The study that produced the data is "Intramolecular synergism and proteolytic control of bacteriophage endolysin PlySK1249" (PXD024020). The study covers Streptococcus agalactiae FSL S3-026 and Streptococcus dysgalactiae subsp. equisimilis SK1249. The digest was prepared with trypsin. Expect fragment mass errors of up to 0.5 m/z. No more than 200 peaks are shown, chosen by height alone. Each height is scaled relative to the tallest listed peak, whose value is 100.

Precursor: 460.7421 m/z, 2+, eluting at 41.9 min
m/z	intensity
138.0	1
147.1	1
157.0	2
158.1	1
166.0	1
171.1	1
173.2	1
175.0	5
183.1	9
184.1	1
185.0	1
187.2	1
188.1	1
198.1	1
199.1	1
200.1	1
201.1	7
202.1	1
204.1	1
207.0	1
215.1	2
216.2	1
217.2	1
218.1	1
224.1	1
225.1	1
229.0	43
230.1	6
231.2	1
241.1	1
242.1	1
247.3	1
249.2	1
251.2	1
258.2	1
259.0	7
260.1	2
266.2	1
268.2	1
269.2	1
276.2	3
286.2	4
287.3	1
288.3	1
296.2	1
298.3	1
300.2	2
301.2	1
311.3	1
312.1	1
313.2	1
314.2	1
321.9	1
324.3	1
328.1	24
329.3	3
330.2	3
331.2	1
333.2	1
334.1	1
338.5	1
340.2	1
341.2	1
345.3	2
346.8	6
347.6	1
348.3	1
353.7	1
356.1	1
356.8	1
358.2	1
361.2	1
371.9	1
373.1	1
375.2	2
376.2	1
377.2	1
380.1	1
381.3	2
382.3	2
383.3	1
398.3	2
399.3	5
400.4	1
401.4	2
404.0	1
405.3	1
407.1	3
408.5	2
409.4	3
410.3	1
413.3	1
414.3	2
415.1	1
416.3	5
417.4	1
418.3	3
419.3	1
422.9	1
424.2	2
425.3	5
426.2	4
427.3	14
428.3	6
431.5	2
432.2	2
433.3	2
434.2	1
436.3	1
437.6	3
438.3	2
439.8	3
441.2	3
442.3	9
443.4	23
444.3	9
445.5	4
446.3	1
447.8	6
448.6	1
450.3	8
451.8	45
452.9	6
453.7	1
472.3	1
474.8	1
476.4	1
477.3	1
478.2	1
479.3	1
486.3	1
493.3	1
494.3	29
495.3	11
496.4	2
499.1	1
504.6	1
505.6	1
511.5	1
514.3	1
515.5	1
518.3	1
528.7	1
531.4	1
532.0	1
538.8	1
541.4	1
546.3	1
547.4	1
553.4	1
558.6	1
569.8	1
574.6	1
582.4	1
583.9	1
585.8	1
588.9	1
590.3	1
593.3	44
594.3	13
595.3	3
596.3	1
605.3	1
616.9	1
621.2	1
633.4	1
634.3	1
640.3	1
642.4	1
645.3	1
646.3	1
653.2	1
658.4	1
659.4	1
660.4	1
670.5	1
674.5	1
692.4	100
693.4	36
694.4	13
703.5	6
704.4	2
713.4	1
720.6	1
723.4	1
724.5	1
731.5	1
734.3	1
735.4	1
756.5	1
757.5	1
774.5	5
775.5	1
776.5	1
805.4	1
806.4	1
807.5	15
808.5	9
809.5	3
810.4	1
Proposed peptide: IDVVSMEK
Estimated confidence: confident, 99%
Theoretical neutral mass: 919.4685 Da | Precursor mass error: +1.3 ppm | Precursor neutral mass: 919.470 Da
Matched peaks: 276.2 y2, 407.1 y3, 494.3 y4, 593.3 y5, 692.4 y6, 807.5 y7, 229.0 b2, 328.1 b3, 427.3 b4, 774.5 b7, 259.0 y2-NH3, 409.4 b4-H2O, 201.1 a2, 451.8 prec-H2O++, 410.3 b4-H2O M+1, 428.3 b4 M+1, 495.3 y4 M+1, 594.3 y5 M+1, 693.4 y6 M+1, 775.5 b7 M+1, 808.5 y7 M+1